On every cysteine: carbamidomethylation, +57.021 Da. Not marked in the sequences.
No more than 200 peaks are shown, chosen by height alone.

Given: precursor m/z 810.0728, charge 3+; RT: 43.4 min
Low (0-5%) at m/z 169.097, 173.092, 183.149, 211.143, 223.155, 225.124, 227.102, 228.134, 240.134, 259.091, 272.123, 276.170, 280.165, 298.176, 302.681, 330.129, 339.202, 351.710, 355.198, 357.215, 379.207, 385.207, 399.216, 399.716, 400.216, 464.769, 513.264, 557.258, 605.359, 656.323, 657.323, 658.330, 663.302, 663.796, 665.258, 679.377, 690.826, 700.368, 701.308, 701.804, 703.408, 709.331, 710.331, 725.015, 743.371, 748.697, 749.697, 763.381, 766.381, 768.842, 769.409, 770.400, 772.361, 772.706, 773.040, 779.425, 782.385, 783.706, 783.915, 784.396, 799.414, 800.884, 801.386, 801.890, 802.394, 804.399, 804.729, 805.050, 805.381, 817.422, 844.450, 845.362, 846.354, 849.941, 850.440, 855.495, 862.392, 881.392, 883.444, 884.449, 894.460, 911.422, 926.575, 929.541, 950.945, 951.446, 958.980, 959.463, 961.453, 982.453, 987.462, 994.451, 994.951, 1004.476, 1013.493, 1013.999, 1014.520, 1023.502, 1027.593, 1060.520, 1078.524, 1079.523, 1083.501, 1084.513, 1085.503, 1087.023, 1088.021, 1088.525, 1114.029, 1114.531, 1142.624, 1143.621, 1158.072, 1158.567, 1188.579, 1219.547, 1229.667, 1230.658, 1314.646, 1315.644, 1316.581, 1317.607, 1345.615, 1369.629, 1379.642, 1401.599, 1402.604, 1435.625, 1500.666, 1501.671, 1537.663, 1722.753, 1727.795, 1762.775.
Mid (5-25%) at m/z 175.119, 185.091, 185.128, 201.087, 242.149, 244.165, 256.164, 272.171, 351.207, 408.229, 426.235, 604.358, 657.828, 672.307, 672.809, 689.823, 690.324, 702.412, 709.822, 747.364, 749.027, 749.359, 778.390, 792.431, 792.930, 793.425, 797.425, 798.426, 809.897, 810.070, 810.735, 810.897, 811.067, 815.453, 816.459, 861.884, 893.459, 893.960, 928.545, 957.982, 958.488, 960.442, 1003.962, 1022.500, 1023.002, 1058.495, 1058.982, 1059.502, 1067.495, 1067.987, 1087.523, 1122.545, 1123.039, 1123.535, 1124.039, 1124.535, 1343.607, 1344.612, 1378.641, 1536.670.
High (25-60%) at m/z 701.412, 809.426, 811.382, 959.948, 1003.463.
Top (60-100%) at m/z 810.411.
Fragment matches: y1 +R 175.119, y3 +GF 379.207, y5 +PK 604.358, y5(2+) 302.681, y6 +P 701.412, y6(2+) 351.207, y7 +N 815.453, y7(2+) 408.229, y8 +I 928.545, y8(2+) 464.769, y9 +V 1027.593, y10 +D 1142.624, y11 +S 1229.667, y12(2+) +K 679.377, y14(2+) +PE 792.431, y15(2+) +D 849.941, y16(2+) +S 893.459, y17(2+) +E 957.982, y18(2+) +E 1022.500, y19(2+) +E 1087.023, y19(3+) 725.015, y20(2+) +A 1122.545, y20(3+) 748.697, y21(2+) +A 1158.072, b2 +LA 185.128, b3 +A 256.164, b4 +E 385.207, b8 845.362, b13 1401.599, b13(2+) 701.308, b14 +V 1500.666, b16 +IN 1727.795, y14-NH3(2+) 783.915, y18-H2O(2+) 1013.493, y19-NH3(2+) 1078.524, y20-NH3(2+) 1114.029, a4 357.215, parent-NH3(3+) 804.399, parent(3+) 810.070, internal AAE 272.123, internal AEE 330.129, internal PEK 355.198, internal PEKSD 557.258, internal PEKSDV 656.323, y6(2+) M+1 351.710, y5 M+1 605.359, internal PEKSDV M+1 657.323, b13(2+) M+1 701.804, y6 M+1 702.412, y20(3+) M+1 749.027, y20(3+) M+2 749.359, y20(3+) M+3 749.697, y14(2+) M+1 792.930, y14(2+) M+2 793.425, parent-NH3(3+) M+1 804.729, y7 M+1 816.459, y15(2+) M+1 850.440, y16(2+) M+1 893.960, y16(2+) M+2 894.460, y8 M+1 929.541, y17(2+) M+1 958.488, y18-H2O(2+) M+1 1013.999, y18(2+) M+1 1023.002, y18(2+) M+2 1023.502, y19(2+) M+1 1087.523, y19(2+) M+2 1088.021, y19(2+) M+3 1088.525, y20-NH3(2+) M+1 1114.531, y20(2+) M+1 1123.039, y20(2+) M+2 1123.535, y20(2+) M+3 1124.039, y10 M+1 1143.621, y21(2+) M+1 1158.567, b13 M+1 1402.604, b14 M+1 1501.671
Best hit: LAAEEESDPEKSDVINPPKGFR
Certainty: high, 99%
Mods: none
Chemical formula: C105H166N28O38
Cleavages seen: 18 of 21
Organism: Nasonia vitripennis
Observed mass: 2427.197 Da

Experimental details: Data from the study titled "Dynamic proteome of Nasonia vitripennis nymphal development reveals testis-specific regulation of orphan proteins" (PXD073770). Sample species: Nasonia vitripennis. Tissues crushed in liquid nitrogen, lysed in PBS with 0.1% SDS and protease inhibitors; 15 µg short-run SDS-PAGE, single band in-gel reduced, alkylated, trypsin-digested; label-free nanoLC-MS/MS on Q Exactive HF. The digest was prepared with trypsin. The instrument used was Q Exactive HF.